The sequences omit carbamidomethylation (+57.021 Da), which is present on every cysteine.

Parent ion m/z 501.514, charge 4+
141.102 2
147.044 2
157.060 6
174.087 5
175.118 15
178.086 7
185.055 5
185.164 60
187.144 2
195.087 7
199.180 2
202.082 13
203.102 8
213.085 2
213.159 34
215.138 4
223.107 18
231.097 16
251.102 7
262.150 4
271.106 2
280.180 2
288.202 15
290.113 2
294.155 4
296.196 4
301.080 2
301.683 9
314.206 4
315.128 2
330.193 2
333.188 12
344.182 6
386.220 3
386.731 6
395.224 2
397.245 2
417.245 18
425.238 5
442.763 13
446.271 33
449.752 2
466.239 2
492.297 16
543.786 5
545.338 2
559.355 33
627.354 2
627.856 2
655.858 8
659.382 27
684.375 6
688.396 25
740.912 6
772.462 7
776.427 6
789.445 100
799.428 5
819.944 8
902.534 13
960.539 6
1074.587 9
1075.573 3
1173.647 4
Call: YSNSALGHVNSTIK[GG]ELR (high, 99%)
PTMs: a diglycine remnant of ubiquitin on K14 | Molecular formula: C85H139N27O29 | Monoisotopic mass: 2002.0232 Da | Bonds covered: 14 of 16 | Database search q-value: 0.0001 | Organism: Mus musculus
What each peak is: 175.118 is y1, 223.107 is a2, 251.102 is b2, 288.202 is y2, 294.155 is int(GHV), 330.193 is y4^2+, 386.731 is y5^2+, 417.245 is y3, 655.858 is y10^2+, 659.382 is y4, 684.375 is y11^2+, 740.912 is y12^2+, 772.462 is y5, 776.427 is y13^2+, 819.944 is y14^2+, 960.539 is y7, 1074.587 is y8, 1173.647 is y9
Likely interfering peptide: VLTEIIASR (2+), giving 213.159 is b2, 262.150 is y2, 314.206 is b3, 333.188 is y3, 446.271 is y4, 559.355 is y5, 688.396 is y6, 789.445 is y7

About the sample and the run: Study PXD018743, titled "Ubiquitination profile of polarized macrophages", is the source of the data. Source organism: Mus musculus. Sample details: material: macrophages; treatment: lipopolysaccharide; extract: K-ε-GG ubiquitin remnant peptide enrichment. The protease used was trypsin. Precursors were fragmented using HCD; instrument: Q Exactive.